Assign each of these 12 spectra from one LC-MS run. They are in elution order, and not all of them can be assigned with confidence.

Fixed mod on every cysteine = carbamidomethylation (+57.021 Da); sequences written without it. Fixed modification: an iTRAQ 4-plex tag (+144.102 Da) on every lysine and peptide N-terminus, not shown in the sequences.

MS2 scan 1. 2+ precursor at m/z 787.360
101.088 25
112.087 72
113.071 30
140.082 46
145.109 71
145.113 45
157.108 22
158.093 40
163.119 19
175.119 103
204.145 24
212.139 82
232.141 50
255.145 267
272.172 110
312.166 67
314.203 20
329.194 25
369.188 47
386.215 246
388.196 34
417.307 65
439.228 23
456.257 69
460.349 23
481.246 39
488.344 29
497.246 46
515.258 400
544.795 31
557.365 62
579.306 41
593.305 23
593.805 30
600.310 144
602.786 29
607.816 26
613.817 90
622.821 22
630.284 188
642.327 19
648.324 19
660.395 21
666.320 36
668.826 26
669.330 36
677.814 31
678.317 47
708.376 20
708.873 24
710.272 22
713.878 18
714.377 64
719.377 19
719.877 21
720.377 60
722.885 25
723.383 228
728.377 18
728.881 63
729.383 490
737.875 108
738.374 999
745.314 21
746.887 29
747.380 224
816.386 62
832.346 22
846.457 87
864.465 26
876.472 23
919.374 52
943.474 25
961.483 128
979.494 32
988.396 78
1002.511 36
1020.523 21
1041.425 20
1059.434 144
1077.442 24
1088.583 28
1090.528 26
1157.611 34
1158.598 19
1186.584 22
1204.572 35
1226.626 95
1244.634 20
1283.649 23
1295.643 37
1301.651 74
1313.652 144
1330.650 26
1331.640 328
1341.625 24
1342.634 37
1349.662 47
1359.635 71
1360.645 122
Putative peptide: KAS(ph)SSDDEGGPR (0.98)
Molecular formula: C54[13C]6H101N18[15N]2O27P
Theoretical neutral mass: 1572.7025 Da
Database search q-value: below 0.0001
Residues the ladder does not order: none
Fragment annotation: [(175.119, "y1"), (272.172, "y2"), (329.194, "y3"), (386.215, "y4"), (515.258, "y5"), (630.284, "y6"), (745.314, "y7"), (832.346, "y8"), (919.374, "y9"), (417.307, "b1"), (488.344, "b2"), (157.108, "y1-H2O"), (158.093, "y1-NH3"), (255.145, "y2-NH3"), (312.166, "y3-NH3"), (369.188, "y4-NH3"), (497.246, "y5-H2O"), (988.396, "y10-H3PO4"), (1059.434, "y11-H3PO4"), (557.365, "b3-H3PO4"), (846.457, "b6-H3PO4"), (961.483, "b7-H3PO4"), (481.246, "b7-H3PO4++"), (1090.528, "b8-H3PO4"), (1204.572, "b10-H3PO4"), (602.786, "b10-H3PO4++"), (460.349, "a2"), (738.374, "precursor-H3PO4++"), (112.087, "imm. R-NH3"), (145.109, "tag ion")]

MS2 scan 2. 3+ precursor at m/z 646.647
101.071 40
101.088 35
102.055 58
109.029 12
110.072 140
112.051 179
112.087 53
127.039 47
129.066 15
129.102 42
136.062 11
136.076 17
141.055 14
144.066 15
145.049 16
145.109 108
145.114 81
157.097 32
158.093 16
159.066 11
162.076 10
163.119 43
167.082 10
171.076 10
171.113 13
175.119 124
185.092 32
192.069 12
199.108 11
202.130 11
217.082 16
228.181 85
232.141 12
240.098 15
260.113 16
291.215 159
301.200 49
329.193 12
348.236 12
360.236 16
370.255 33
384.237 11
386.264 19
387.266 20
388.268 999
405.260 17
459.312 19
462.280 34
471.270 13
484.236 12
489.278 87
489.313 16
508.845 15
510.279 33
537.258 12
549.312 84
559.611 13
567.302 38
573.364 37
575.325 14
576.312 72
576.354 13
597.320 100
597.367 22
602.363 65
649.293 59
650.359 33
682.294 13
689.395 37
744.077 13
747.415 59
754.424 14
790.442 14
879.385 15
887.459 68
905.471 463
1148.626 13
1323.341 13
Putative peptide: SQSSDTEQPSPTSGGGK (0.90)
Molecular formula: C72[13C]6H128N22[15N]2O33
Theoretical neutral mass: 1936.9218 Da
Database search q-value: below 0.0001
Residues the ladder does not order: Q2-D5, T6-E7, Q8-S10
Fragment annotation: [(291.215, "y1"), (348.236, "y2"), (405.260, "y3"), (462.280, "y4"), (549.312, "y5"), (650.359, "y6"), (747.415, "y7"), (232.141, "b1"), (649.293, "b5"), (879.385, "b7"), (101.071, "imm. Q"), (102.055, "imm. E"), (145.109, "tag ion")]

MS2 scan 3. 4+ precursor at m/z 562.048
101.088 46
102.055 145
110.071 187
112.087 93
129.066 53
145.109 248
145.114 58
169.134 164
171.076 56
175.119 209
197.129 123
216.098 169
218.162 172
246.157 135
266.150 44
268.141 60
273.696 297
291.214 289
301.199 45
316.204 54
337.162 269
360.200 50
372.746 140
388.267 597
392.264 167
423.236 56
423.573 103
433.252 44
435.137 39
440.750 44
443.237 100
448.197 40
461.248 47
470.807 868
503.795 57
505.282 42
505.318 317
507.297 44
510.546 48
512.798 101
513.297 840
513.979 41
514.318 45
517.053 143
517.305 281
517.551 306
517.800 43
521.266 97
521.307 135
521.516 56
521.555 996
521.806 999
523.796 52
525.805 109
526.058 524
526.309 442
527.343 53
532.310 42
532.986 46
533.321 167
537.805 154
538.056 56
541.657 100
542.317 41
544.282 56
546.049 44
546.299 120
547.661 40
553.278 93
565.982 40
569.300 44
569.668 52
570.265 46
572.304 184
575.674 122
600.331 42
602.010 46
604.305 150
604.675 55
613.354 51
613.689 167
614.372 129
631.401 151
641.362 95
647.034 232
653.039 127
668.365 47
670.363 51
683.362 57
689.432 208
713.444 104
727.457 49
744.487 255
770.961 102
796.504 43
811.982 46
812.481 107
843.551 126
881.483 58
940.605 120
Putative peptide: TNTM(ox)NGSKS(ph)PVISRPK (0.90); else TNTM(ox)NGS(ph)KSPVISRPK (0.05)
Too few site-determining ions to place the modification firmly.
Molecular formula: C83[13C]9H162N26[15N]3O31PS
Theoretical neutral mass: 2244.1663 Da
Residues the ladder does not order: M4-S9, S13-R14
Fragment annotation (top candidate): [(291.214, "y1"), (388.267, "y2"), (631.401, "y4"), (316.204, "y4++"), (744.487, "y5"), (372.746, "y5++"), (843.551, "y6"), (940.605, "y7"), (470.807, "y7++"), (246.157, "b1"), (360.200, "b2"), (461.248, "b3"), (527.343, "y3-NH3"), (614.372, "y4-NH3"), (727.457, "y5-NH3"), (505.318, "y8-H3PO4++"), (713.444, "y11-H3PO4++"), (443.237, "b3-H2O"), (544.282, "b4-CH4SO"), (604.305, "b9-H3PO4++"), (218.162, "a1"), (433.252, "a3"), (546.049, "precursor-CH4SO++++"), (112.087, "imm. R-NH3"), (145.109, "tag ion")]

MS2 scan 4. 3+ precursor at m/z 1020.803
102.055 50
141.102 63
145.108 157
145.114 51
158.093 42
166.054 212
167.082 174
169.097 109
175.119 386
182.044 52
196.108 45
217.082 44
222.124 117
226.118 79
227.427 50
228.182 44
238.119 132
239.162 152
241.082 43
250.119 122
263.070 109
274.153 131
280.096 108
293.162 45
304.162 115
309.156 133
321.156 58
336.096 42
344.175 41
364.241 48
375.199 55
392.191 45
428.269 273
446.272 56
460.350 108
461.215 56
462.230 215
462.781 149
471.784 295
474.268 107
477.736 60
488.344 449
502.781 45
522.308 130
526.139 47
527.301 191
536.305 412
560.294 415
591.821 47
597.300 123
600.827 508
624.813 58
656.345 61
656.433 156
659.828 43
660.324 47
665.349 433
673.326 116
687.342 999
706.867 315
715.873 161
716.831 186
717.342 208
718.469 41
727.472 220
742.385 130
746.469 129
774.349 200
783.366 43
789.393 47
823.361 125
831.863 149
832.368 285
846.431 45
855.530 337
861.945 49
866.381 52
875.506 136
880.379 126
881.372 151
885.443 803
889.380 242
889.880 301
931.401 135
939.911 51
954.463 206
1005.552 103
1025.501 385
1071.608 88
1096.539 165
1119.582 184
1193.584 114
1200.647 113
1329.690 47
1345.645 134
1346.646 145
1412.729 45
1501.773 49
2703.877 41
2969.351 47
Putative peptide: AKPAAQSEEETATS(ph)PAAS(ph)PTPQSAER (0.80); else AKPAAQSEEET(ph)ATSPAAS(ph)PTPQSAER (0.10); else AKPAAQSEEETAT(ph)SPAAS(ph)PTPQSAER (0.10)
Too few site-determining ions to place the modification firmly.
Fragment annotation (top candidate): [(175.119, "y1"), (304.162, "y2"), (375.199, "y3"), (462.230, "y4"), (687.342, "y6"), (344.175, "y6++"), (885.443, "y8"), (488.344, "b2"), (656.433, "b4"), (727.472, "b5"), (364.241, "b5++"), (855.530, "b6"), (428.269, "b6++"), (471.784, "b7++"), (1071.608, "b8"), (536.305, "b8++"), (1200.647, "b9"), (600.827, "b9++"), (1329.690, "b10"), (665.349, "b10++"), (715.873, "b11++"), (1501.773, "b12"), (158.093, "y1-NH3"), (954.463, "y9-H3PO4"), (477.736, "y9-H3PO4++"), (1025.501, "y10-H3PO4"), (1096.539, "y11-H3PO4"), (1193.584, "y12-H3PO4"), (597.300, "y12-H3PO4++"), (462.781, "b7-H2O++"), (527.301, "b8-H2O++"), (591.821, "b9-H2O++"), (656.345, "b10-H2O++"), (1412.729, "b11-H2O"), (706.867, "b11-H2O++"), (742.385, "b12-H2O++"), (460.350, "a2"), (141.102, "int PA-CO"), (169.097, "int PA"), (217.082, "int SE"), (226.118, "int PQ"), (336.096, "int S(ph)PA"), (102.055, "imm. E"), (145.108, "tag ion")]

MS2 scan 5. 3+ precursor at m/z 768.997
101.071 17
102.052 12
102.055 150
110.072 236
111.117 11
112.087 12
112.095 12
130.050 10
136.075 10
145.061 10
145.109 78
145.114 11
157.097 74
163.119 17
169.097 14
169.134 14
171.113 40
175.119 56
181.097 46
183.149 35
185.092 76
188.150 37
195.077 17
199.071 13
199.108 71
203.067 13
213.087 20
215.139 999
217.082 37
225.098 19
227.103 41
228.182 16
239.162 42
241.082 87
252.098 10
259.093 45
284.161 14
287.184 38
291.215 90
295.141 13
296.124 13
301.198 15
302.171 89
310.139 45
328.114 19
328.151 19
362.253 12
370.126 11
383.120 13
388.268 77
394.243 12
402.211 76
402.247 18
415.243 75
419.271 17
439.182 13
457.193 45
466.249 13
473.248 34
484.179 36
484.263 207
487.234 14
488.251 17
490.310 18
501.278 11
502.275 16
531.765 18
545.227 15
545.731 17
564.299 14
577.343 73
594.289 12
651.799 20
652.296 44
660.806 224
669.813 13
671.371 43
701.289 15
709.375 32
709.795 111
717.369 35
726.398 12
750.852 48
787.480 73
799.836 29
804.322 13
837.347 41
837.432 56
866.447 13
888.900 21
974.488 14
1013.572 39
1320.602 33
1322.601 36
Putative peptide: AAQS(ph)PQQHSSGDPTEEESPV (0.80); else AAQSPQQHS(ph)SGDPTEEESPV (0.10); else AAQSPQQHSS(ph)GDPTEEESPV (0.05)
Too few site-determining ions to place the modification firmly.
Fragment annotation (top candidate): [(215.139, "y2"), (302.171, "y3"), (287.184, "b2"), (415.243, "b3"), (709.795, "b12++"), (284.161, "y3-H2O"), (484.263, "b4-H3PO4"), (709.375, "b6-H3PO4"), (837.432, "b7-H3PO4"), (974.488, "b8-H3PO4"), (1320.602, "b12-H3PO4"), (660.806, "b12-H3PO4++"), (799.836, "b14-H2O++"), (888.900, "b16-H3PO4++"), (188.150, "a1"), (145.061, "int SG"), (157.097, "int SP-CO"), (171.113, "int PT-CO"), (181.097, "int PT-H2O"), (185.092, "int SP"), (199.071, "int ES-H2O"), (199.108, "int PT"), (213.087, "int DP"), (217.082, "int ES"), (225.098, "int HS"), (241.082, "int EE-H2O"), (259.093, "int EE"), (310.139, "int PTE-H2O"), (328.151, "int PTE"), (457.193, "int PTEE"), (101.071, "imm. Q"), (102.055, "imm. E"), (110.072, "imm. H"), (145.109, "tag ion")]

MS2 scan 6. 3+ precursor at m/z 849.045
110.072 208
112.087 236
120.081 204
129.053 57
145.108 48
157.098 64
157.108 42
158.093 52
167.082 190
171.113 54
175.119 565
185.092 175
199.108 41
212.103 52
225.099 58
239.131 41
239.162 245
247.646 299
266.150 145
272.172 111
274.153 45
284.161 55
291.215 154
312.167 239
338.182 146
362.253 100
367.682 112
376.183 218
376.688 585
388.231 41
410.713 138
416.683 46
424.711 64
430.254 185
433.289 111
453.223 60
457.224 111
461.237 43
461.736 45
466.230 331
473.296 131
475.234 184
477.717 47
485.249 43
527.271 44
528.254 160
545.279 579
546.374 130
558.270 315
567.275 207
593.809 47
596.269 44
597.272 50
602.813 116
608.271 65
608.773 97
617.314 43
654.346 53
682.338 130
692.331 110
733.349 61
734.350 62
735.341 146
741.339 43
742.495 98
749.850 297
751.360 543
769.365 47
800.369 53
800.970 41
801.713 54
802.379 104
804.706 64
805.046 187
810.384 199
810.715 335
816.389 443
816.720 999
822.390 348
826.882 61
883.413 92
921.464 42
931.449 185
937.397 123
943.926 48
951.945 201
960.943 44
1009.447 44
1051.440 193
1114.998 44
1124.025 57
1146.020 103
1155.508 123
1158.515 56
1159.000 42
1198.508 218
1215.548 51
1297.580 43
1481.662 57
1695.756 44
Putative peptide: ERDHS(ph)PTPSVFNSDEERYR (0.85); else ERDHSPT(ph)PSVFNSDEERYR (0.10)
Too few site-determining ions to place the modification firmly.
Molecular formula: C101[13C]3H158N32[15N]O40P
Theoretical neutral mass: 2544.1152 Da
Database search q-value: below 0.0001
Residues the ladder does not order: S5-P6, P8-V10, F11-N12, S13-D14
Fragment annotation (top candidate): [(175.119, "y1"), (338.182, "y2"), (247.646, "y3++"), (312.167, "y4++"), (376.688, "y5++"), (477.717, "y7++"), (1215.548, "y9"), (608.271, "y9++"), (749.850, "y12++"), (800.369, "y13++"), (274.153, "b1"), (430.254, "b2"), (545.279, "b3"), (682.338, "b4"), (157.108, "y1-H2O"), (158.093, "y1-NH3"), (239.131, "y3-NH3++"), (734.350, "y5-H2O"), (735.341, "y5-NH3"), (367.682, "y5-H2O++"), (937.397, "y7-NH3"), (1051.440, "y8-NH3"), (1198.508, "y9-NH3"), (1297.580, "y10-NH3"), (1481.662, "y12-NH3"), (741.339, "y12-NH3++"), (883.413, "y15-H3PO4++"), (951.945, "y16-H3PO4++"), (1009.447, "y17-H3PO4++"), (527.271, "b3-H2O"), (528.254, "b3-NH3"), (751.360, "b5-H3PO4"), (376.183, "b5-H3PO4++"), (424.711, "b6-H3PO4++"), (475.234, "b7-H3PO4++"), (567.275, "b9-H3PO4++"), (654.346, "a4"), (816.389, "precursor-H3PO4+++"), (157.098, "int PS-CO"), (167.082, "int PS-H2O"), (171.113, "int PT-CO"), (185.092, "int PS"), (199.108, "int PT"), (266.150, "int PSV-H2O"), (284.161, "int PSV"), (110.072, "imm. H"), (112.087, "imm. R-NH3"), (120.081, "imm. F"), (145.108, "tag ion"), (608.773, "y9++ iso1"), (816.720, "precursor-H3PO4+++ iso1")]

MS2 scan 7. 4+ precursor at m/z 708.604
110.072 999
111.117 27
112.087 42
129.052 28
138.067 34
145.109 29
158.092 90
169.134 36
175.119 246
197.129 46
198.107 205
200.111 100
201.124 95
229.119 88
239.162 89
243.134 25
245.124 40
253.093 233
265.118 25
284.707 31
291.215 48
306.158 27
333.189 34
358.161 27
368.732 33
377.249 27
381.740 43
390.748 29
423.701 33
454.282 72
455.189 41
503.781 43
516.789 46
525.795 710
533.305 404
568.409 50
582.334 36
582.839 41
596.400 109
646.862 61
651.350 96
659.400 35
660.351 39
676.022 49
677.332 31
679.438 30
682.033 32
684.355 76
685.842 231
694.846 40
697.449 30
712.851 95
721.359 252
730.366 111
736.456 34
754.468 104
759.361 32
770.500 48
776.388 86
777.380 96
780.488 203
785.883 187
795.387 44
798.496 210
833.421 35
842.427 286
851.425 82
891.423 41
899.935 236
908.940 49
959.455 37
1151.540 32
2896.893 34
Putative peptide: RPVVTTHDLEAPSRANS(ph)QDSLASR (0.80); else RPVVTTHDLEAPS(ph)RANSQDSLASR (0.15)
Too few site-determining ions to place the modification firmly.
Fragment annotation (top candidate): [(175.119, "y1"), (333.189, "y3"), (533.305, "y5"), (776.388, "y7"), (891.423, "y16++"), (596.400, "b4"), (697.449, "b5"), (798.496, "b6"), (525.795, "b8++"), (582.334, "b9++"), (646.862, "b10++"), (158.092, "y1-NH3"), (245.124, "y2-NH3"), (759.361, "y7-NH3"), (959.455, "y9-H3PO4"), (685.842, "y13-H3PO4++"), (721.359, "y14-H3PO4++"), (785.883, "y15-H3PO4++"), (842.427, "y16-H3PO4++"), (899.935, "y17-H3PO4++"), (679.438, "b5-H2O"), (780.488, "b6-H2O"), (390.748, "b6-H2O++"), (516.789, "b8-H2O++"), (568.409, "a4"), (770.500, "a6"), (169.134, "int PV-CO"), (197.129, "int PV"), (201.124, "int VT"), (229.119, "int DL"), (243.134, "int LE"), (253.093, "int HD"), (358.161, "int DLE"), (455.189, "int TTHD"), (110.072, "imm. H"), (112.087, "imm. R-NH3"), (145.109, "tag ion"), (582.839, "b9++ iso1")]

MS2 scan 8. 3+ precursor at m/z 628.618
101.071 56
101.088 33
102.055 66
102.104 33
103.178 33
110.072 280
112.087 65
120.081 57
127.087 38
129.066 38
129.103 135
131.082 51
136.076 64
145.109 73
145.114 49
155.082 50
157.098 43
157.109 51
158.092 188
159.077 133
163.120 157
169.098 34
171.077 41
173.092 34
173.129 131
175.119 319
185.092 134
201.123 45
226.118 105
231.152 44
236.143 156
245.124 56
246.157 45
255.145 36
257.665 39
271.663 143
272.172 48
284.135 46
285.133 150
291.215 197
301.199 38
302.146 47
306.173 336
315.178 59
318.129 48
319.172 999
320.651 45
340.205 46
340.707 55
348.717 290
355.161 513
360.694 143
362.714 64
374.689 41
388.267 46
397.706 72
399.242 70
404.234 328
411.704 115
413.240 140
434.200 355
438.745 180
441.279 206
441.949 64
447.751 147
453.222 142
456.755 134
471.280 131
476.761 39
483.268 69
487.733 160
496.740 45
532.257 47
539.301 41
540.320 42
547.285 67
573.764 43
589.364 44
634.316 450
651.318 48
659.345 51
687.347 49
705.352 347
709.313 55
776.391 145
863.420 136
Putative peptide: SRT(ph)AS(ph)LTSAASIDGSR (0.60); else S(ph)RTAS(ph)LTSAASIDGSR (0.40)
Too few site-determining ions to place the modification firmly.
Fragment annotation (top candidate): [(175.119, "y1"), (319.172, "y3"), (434.200, "y4"), (547.285, "y5"), (634.316, "y6"), (705.352, "y7"), (776.391, "y8"), (863.420, "y9"), (285.133, "b3++"), (320.651, "b4++"), (157.109, "y1-H2O"), (158.092, "y1-NH3"), (245.124, "y2-NH3"), (302.146, "y3-NH3"), (687.347, "y7-H2O"), (471.280, "b3-H3PO4"), (236.143, "b3-H3PO4++"), (271.663, "b4-H3PO4++"), (709.313, "b5-H3PO4"), (355.161, "b5-H3PO4++"), (411.704, "b6-H3PO4++"), (131.082, "int SA-CO"), (159.077, "int SA"), (173.129, "int SI-CO"), (201.123, "int SI"), (112.087, "imm. R-NH3"), (145.109, "tag ion")]

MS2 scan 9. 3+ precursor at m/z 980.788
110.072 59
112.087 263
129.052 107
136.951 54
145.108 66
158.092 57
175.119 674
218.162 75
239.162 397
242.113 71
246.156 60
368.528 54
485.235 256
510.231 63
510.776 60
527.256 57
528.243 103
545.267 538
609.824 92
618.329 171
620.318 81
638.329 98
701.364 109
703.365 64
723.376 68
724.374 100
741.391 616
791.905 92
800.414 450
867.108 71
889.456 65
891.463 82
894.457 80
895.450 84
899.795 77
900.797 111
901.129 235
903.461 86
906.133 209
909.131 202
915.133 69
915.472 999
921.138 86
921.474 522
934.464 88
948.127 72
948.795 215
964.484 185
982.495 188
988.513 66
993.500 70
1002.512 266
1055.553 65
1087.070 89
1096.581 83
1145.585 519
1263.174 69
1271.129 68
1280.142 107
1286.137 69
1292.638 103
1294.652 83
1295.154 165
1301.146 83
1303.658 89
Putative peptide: TGTFSPQRGS(ph)PTPS(ph)PRPGSPVPGSER (0.70); else TGTFSPQRGS(ph)PT(ph)PSPRPGSPVPGSER (0.05); else TGTFSPQRGSPT(ph)PS(ph)PRPGSPVPGSER (0.05); else TGTFSPQRGS(ph)PTPSPRPGS(ph)PVPGSER (0.05)
Too few site-determining ions to place the modification firmly.
Fragment annotation (top candidate): [(175.119, "y1"), (545.267, "y5"), (741.391, "y7"), (982.495, "y10"), (618.329, "y12++"), (246.156, "b1"), (638.329, "b5"), (158.092, "y1-NH3"), (527.256, "y5-H2O"), (528.243, "y5-NH3"), (723.376, "y7-H2O"), (724.374, "y7-NH3"), (964.484, "y10-H2O"), (609.824, "y12-NH3++"), (701.364, "y14-H3PO4++"), (800.414, "y16-H3PO4++"), (620.318, "b5-H2O"), (1002.512, "b8-NH3"), (1145.585, "b10-H3PO4"), (218.162, "a1"), (948.127, "precursor-H3PO4+++"), (242.113, "int PGS"), (112.087, "imm. R-NH3"), (145.108, "tag ion")]

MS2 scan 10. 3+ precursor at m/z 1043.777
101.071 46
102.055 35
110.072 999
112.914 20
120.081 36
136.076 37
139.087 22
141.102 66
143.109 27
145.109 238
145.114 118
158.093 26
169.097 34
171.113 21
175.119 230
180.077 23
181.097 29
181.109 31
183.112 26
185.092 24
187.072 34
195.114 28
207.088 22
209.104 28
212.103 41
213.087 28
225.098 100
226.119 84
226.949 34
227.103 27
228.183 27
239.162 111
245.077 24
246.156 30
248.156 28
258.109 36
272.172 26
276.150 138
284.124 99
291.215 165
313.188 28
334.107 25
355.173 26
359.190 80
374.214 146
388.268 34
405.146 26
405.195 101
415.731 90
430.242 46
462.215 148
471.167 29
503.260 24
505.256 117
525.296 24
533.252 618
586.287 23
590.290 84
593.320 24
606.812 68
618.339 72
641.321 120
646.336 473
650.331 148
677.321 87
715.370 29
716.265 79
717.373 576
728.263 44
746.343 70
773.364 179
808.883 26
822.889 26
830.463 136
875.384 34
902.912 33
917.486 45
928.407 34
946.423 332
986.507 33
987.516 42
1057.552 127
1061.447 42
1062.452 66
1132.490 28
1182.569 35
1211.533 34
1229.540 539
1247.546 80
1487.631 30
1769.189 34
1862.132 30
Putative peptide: MEGAIAISSAHSMDAADPADAES(ph)SSEGAAR (0.95)
Molecular formula: C119[13C]3H198N36[15N]O53PS2
Theoretical neutral mass: 3128.3186 Da
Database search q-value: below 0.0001
Residues the ladder does not order: S9-H11, M13-D14, A16-S23, G27-A28
Fragment annotation: [(175.119, "y1"), (246.156, "y2"), (374.214, "y4"), (503.260, "y5"), (590.290, "y6"), (677.321, "y7"), (276.150, "b1"), (405.195, "b2"), (462.215, "b3"), (533.252, "b4"), (646.336, "b5"), (717.373, "b6"), (830.463, "b7"), (917.486, "b8"), (606.812, "b11++"), (650.331, "b12++"), (773.364, "b14++"), (808.883, "b15++"), (158.093, "y1-NH3"), (746.343, "y8-H3PO4"), (875.384, "y9-H3PO4"), (946.423, "y10-H3PO4"), (1061.447, "y11-H3PO4"), (1132.490, "y12-H3PO4"), (1229.540, "y13-H3PO4"), (986.507, "b9-H2O"), (1057.552, "b10-H2O"), (641.321, "b12-H2O++"), (248.156, "a1"), (505.256, "a4"), (618.339, "a5"), (141.102, "int PA-CO"), (169.097, "int PA"), (181.109, "int AH-CO"), (185.092, "int DP-CO"), (187.072, "int EG"), (207.088, "int HS-H2O"), (209.104, "int AH"), (213.087, "int DP"), (225.098, "int HS"), (258.109, "int EGA"), (284.124, "int ADP"), (313.188, "int GAIA"), (334.107, "int SMD"), (359.190, "int AISS"), (405.146, "int SMDA"), (471.167, "int HSMD"), (102.055, "imm. E"), (110.072, "imm. H"), (145.109, "tag ion")]

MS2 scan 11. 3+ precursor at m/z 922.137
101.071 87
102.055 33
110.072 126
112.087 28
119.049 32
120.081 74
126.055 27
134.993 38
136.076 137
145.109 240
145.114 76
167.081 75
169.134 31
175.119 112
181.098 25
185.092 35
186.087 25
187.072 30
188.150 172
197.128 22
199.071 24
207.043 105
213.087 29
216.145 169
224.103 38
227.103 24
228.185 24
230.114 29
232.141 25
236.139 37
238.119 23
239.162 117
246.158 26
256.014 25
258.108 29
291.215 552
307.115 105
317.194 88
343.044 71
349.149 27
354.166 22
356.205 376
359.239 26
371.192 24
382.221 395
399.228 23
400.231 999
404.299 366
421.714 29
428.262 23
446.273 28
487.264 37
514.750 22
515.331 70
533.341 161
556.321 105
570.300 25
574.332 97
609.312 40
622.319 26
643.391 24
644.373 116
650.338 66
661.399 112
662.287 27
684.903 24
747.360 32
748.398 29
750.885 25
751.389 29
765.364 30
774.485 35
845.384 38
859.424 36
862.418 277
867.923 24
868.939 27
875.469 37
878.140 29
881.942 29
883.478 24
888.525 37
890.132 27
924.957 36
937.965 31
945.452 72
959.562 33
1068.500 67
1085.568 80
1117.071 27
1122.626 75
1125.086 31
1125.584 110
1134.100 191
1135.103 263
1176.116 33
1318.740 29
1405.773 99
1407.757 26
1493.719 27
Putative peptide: ATT(ph)PPNQGRPDSPVYANLQELK (0.98)
Molecular formula: C112[13C]6H191N32[15N]2O40P
Theoretical neutral mass: 2763.3836 Da
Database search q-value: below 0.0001
Residues the ladder does not order: P5-D11, P13-V14
Fragment annotation: [(291.215, "y1"), (404.299, "y2"), (533.341, "y3"), (661.399, "y4"), (774.485, "y5"), (888.525, "y6"), (959.562, "y7"), (1122.626, "y8"), (1318.740, "y10"), (1405.773, "y11"), (1085.568, "y18++"), (1134.100, "y19++"), (216.145, "b1"), (317.194, "b2"), (515.331, "y3-H2O"), (643.391, "y4-H2O"), (644.373, "y4-NH3"), (1125.086, "y19-H2O++"), (1125.584, "y19-NH3++"), (400.231, "b3-H3PO4"), (188.150, "a1"), (167.081, "int SP-H2O"), (169.134, "int PV-CO"), (185.092, "int SP"), (186.087, "int QG"), (197.128, "int PV"), (213.087, "int PD"), (230.114, "int QE-CO"), (258.108, "int QE"), (349.149, "int YAN"), (371.192, "int LQE"), (650.338, "int PPNQGR"), (101.071, "imm. Q"), (102.055, "imm. E"), (112.087, "imm. R-NH3"), (136.076, "imm. Y"), (145.109, "tag ion")]

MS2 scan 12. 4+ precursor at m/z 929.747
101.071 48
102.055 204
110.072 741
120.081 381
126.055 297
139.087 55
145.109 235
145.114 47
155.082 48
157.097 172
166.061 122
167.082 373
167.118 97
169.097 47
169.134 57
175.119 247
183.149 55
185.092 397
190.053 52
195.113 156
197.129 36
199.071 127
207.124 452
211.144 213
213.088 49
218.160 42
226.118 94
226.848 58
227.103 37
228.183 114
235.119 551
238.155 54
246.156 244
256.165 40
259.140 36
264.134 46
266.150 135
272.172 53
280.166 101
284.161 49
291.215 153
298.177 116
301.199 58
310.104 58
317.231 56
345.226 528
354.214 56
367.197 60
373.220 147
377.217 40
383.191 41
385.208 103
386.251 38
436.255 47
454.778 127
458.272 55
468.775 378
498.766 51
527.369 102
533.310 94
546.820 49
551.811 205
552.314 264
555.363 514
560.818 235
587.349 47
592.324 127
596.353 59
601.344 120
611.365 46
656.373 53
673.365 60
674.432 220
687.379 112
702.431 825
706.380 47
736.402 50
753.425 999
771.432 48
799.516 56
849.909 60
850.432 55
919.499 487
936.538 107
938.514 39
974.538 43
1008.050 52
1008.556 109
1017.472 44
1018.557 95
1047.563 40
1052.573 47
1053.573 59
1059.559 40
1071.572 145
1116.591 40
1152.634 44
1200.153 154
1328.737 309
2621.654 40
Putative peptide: TVPLFPHPSVPSLSPTESKPALQPS(ph)PPTSPVR (0.99)
Molecular formula: C161[13C]6H268N41[15N]2O50P
Theoretical neutral mass: 3714.9630 Da
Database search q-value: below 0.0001
Residues the ladder does not order: P3-L4, P6-H7, P8-S9, V10-Q23, P24-S25, S29-V31
Fragment annotation: [(175.119, "y1"), (458.272, "y4"), (280.166, "y5++"), (656.373, "y6"), (753.425, "y7"), (377.217, "y7++"), (1017.472, "y9"), (246.156, "b1"), (345.226, "b2"), (555.363, "b4"), (702.431, "b5"), (936.538, "b7"), (468.775, "b7++"), (560.818, "b9++"), (354.214, "y3-NH3"), (736.402, "y7-NH3"), (919.499, "y9-H3PO4"), (1047.563, "y10-H3PO4"), (1328.737, "y13-H3PO4"), (1008.050, "y18-H3PO4++"), (1200.153, "y22-H3PO4++"), (551.811, "b9-H2O++"), (601.344, "b10-H2O++"), (218.160, "a1"), (317.231, "a2"), (527.369, "a4"), (674.432, "a5"), (157.097, "int PS-CO"), (167.082, "int PS-H2O"), (167.118, "int PP-CO"), (169.097, "int PA"), (169.134, "int VP-CO"), (183.149, "int PL-CO"), (185.092, "int PS"), (195.113, "int PP"), (197.129, "int VP"), (207.124, "int PH-CO"), (211.144, "int PL"), (226.118, "int QP"), (235.119, "int PH"), (266.150, "int PSV-H2O"), (284.161, "int PSV"), (298.177, "int PSL"), (383.191, "int PPTS"), (385.208, "int PSLS"), (592.324, "int PLFPH"), (687.379, "int PTESK"), (101.071, "imm. Q"), (102.055, "imm. E"), (110.072, "imm. H"), (120.081, "imm. F"), (145.109, "tag ion"), (552.314, "b9-H2O++ iso1"), (1008.556, "y18-H3PO4++ iso1")]

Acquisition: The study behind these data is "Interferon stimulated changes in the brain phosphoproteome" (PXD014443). The sample under study is from Mus musculus. Sample details: material: primary astrocytes; extract: singly phosphorylated peptides; fraction: 2. Proteins were proteolysed with trypsin. The peptides were measured on Q Exactive.